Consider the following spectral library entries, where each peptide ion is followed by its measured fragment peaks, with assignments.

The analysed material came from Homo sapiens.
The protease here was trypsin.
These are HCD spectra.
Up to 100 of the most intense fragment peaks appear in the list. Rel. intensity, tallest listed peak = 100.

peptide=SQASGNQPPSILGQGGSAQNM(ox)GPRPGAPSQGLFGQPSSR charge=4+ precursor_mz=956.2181
m_z 101.071, intensity 8, ann imm. Q; m_z 105.066, intensity 8
m_z 120.081, intensity 8, ann imm. F; m_z 186.087, intensity 8, ann internal GQ
m_z 216.098, intensity 39, ann b2; m_z 242.159, intensity 5
m_z 243.109, intensity 5, ann internal NQ; m_z 282.145, intensity 4, ann internal PPS
m_z 287.135, intensity 21, ann b3; m_z 299.172, intensity 9, ann internal LGQ
m_z 300.131, intensity 4, ann internal GNQ; m_z 367.234, intensity 4
m_z 374.167, intensity 10, ann b4; m_z 377.219, intensity 6
m_z 387.163, intensity 8, ann internal SGNQ; m_z 395.230, intensity 7, ann internal PPSI
m_z 441.173, intensity 4; m_z 446.236, intensity 38, ann y4
m_z 458.200, intensity 12; m_z 508.313, intensity 11, ann internal PPSIL
m_z 525.255, intensity 13; m_z 528.203, intensity 7, ann b6-NH3
m_z 545.231, intensity 12, ann b6; m_z 562.259, intensity 11
m_z 565.337, intensity 6, ann internal PPSILG; m_z 574.294, intensity 5, ann y5
m_z 582.362, intensity 8; m_z 590.801, intensity 5
m_z 630.820, intensity 15, ann y12++; m_z 631.317, intensity 44, ann y6
m_z 638.251, intensity 8; m_z 639.238, intensity 6
m_z 655.279, intensity 22, ann b7-H2O; m_z 656.264, intensity 33, ann b7-NH3
m_z 673.291, intensity 83, ann b7; m_z 693.394, intensity 16
m_z 711.852, intensity 5; m_z 743.375, intensity 6, ann y15++
m_z 750.414, intensity 5; m_z 753.036, intensity 4
m_z 753.318, intensity 5, ann b8-NH3; m_z 770.342, intensity 8, ann b8
m_z 778.384, intensity 36, ann y7; m_z 801.388, intensity 4
m_z 819.729, intensity 12, ann y25+++; m_z 841.427, intensity 4
m_z 856.414, intensity 6; m_z 862.412, intensity 7, ann y26+++
m_z 869.953, intensity 6, ann y17++; m_z 875.748, intensity 9
m_z 876.405, intensity 7; m_z 881.417, intensity 12, ann y27+++
m_z 894.457, intensity 5; m_z 898.465, intensity 19, ann y18++
m_z 913.443, intensity 4; m_z 919.116, intensity 17, ann y28+++
m_z 923.168, intensity 6; m_z 936.418, intensity 7, ann b10-H2O
m_z 948.492, intensity 15, ann y9; m_z 954.430, intensity 9, ann b10
m_z 971.979, intensity 12, ann y19++; m_z 978.128, intensity 5
m_z 1013.164, intensity 4; m_z 1018.171, intensity 6, ann y31+++
m_z 1029.004, intensity 25, ann y20++; m_z 1029.180, intensity 6
m_z 1033.477, intensity 5; m_z 1044.520, intensity 11
m_z 1049.501, intensity 9, ann b11-H2O; m_z 1050.524, intensity 100, ann y32+++
m_z 1067.512, intensity 27, ann b11; m_z 1084.525, intensity 7, ann y21-NH3++
m_z 1093.033, intensity 20, ann y21++; m_z 1097.051, intensity 4
m_z 1128.553, intensity 22, ann y22++; m_z 1163.575, intensity 8, ann y11
m_z 1169.064, intensity 5, ann b24++; m_z 1172.068, intensity 16, ann y23++
m_z 1180.597, intensity 14, ann b12; m_z 1182.592, intensity 5
m_z 1197.088, intensity 5, ann y25-CH4SO++; m_z 1200.579, intensity 25, ann y24++
m_z 1220.583, intensity 8, ann b13-NH3; m_z 1229.089, intensity 56, ann y25++
m_z 1237.617, intensity 9, ann b13; m_z 1260.634, intensity 6, ann y12
m_z 1261.639, intensity 7, ann y12 iso1; m_z 1281.614, intensity 5, ann b27++
m_z 1284.605, intensity 5, ann y26-NH3++; m_z 1289.632, intensity 7, ann y27-CH4SO++
m_z 1293.117, intensity 12, ann y26++; m_z 1304.599, intensity 4
m_z 1313.110, intensity 5, ann y27-NH3++; m_z 1313.624, intensity 8
m_z 1321.630, intensity 46, ann y27++; m_z 1365.679, intensity 6, ann b14
m_z 1378.169, intensity 11, ann y28++; m_z 1527.251, intensity 4
m_z 1575.771, intensity 5
ID confidence: 99%

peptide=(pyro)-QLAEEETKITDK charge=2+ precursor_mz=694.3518
m_z 119.249, intensity 3; m_z 129.065, intensity 4
m_z 129.102, intensity 37, ann y1-H2O; m_z 130.086, intensity 28, ann y1-NH3
m_z 138.316, intensity 2; m_z 147.113, intensity 55, ann y1
m_z 165.318, intensity 3; m_z 173.092, intensity 9, ann internal AE-CO
m_z 197.129, intensity 24, ann a2; m_z 201.087, intensity 79, ann internal AE
m_z 225.123, intensity 5, ann b2; m_z 226.119, intensity 8
m_z 230.150, intensity 10, ann internal TK; m_z 231.098, intensity 6, ann internal ET
m_z 241.082, intensity 10, ann internal EE-H2O; m_z 245.112, intensity 8, ann y2-NH3
m_z 259.092, intensity 45, ann internal EE; m_z 262.140, intensity 51, ann y2
m_z 264.572, intensity 3; m_z 268.166, intensity 25, ann a3
m_z 276.374, intensity 3; m_z 296.161, intensity 49, ann b3
m_z 314.164, intensity 4; m_z 328.209, intensity 4
m_z 330.129, intensity 32, ann internal AEE; m_z 341.181, intensity 6, ann internal ETK-H2O
m_z 345.178, intensity 6, ann y3-H2O; m_z 359.189, intensity 5, ann internal ETK
m_z 363.187, intensity 96, ann y3; m_z 370.127, intensity 8
m_z 425.203, intensity 39, ann b4; m_z 458.257, intensity 8, ann y4-H2O
m_z 471.174, intensity 6; m_z 473.245, intensity 29, ann y8-H2O++
m_z 476.270, intensity 57, ann y4; m_z 482.252, intensity 28, ann y8++
m_z 528.764, intensity 6; m_z 537.767, intensity 51, ann y9-H2O++
m_z 538.275, intensity 7; m_z 546.780, intensity 31, ann y9++
m_z 554.244, intensity 19, ann b5; m_z 559.307, intensity 18
m_z 564.281, intensity 6; m_z 582.293, intensity 74, ann y10++
m_z 601.320, intensity 7; m_z 604.367, intensity 26, ann y5
m_z 683.289, intensity 9, ann b6; m_z 684.353, intensity 9
m_z 685.346, intensity 56, ann precursor-H2O++; m_z 687.409, intensity 7, ann y6-H2O
m_z 705.415, intensity 69, ann y6; m_z 766.305, intensity 5
m_z 784.334, intensity 19, ann b7; m_z 816.445, intensity 18, ann y7-H2O
m_z 817.399, intensity 7; m_z 834.456, intensity 100, ann y7
m_z 945.490, intensity 22, ann y8-H2O; m_z 946.482, intensity 6
m_z 963.498, intensity 89, ann y8; m_z 977.445, intensity 8
m_z 1025.513, intensity 26, ann b9; m_z 1074.525, intensity 7, ann y9-H2O
m_z 1092.541, intensity 34, ann y9; m_z 1126.557, intensity 8, ann b10
m_z 1163.571, intensity 6, ann y10; m_z 1241.591, intensity 30, ann b11
m_z 1259.602, intensity 6; m_z 1380.821, intensity 6
ID confidence: 99%